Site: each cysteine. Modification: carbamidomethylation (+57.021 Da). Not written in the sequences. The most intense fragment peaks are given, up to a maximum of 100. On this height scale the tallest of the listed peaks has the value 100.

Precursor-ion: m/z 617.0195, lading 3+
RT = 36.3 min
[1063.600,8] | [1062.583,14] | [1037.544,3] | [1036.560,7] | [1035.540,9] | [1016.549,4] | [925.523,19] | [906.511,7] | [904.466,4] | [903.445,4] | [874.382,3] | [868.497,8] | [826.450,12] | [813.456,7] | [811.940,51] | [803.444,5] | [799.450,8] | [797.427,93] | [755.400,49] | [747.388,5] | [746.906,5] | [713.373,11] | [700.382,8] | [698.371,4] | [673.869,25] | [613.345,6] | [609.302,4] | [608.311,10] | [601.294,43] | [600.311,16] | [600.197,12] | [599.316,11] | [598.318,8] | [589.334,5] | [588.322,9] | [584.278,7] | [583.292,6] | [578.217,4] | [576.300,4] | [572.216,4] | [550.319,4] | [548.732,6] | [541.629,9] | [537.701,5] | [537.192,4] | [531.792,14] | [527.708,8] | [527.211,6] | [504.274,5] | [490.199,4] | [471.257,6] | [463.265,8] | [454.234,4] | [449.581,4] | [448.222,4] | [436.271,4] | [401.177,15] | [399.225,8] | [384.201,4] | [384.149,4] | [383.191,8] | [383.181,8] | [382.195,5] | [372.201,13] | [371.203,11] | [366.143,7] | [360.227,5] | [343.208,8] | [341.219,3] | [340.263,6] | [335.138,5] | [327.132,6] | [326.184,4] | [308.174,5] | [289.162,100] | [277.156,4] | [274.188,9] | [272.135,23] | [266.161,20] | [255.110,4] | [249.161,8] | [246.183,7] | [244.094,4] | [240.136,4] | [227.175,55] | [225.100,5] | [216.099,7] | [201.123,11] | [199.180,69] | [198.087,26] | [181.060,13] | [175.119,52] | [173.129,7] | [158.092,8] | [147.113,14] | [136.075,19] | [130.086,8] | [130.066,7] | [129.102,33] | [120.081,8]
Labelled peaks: y1 175.119, y3 343.208, y7 613.345, y9 797.427, y10 925.523, y10++ 463.265, y11 1062.583, y11++ 531.792, y14++ 673.869, y15++ 755.400, y16++ 811.940, y16+++ 541.629, b2 227.175, b3 340.263, y1-NH3 158.092, y3-NH3 326.184, b8-H2O 906.511, a2 199.180, int(IY-CO) 249.161, int(HK) 266.161, int(IY) 277.156, int(GIH) 308.174, int(YNG) 335.138, int(IYNG) 448.222, Imm-Y 136.075
Possible peptides: {"LLIYNGIHKPSGGGVPAR": "99%"}
Intensity explained: 44% | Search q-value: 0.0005 | Source protein: Ig-like domain-containing protein (A0A8P4KIJ5) | Neutral mass: 1848.037 Da | Stretches of unproven order: N5-I7, P10-S11, G12-V15, P16-A17

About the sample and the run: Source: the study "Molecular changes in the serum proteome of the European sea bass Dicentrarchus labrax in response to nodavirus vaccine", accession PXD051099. Taxon: Dicentrarchus labrax. Sample details: material: blood serum. The enzyme used for digestion was trypsin. The mass spectrometer used for acquisition was Orbitrap Exploris 480.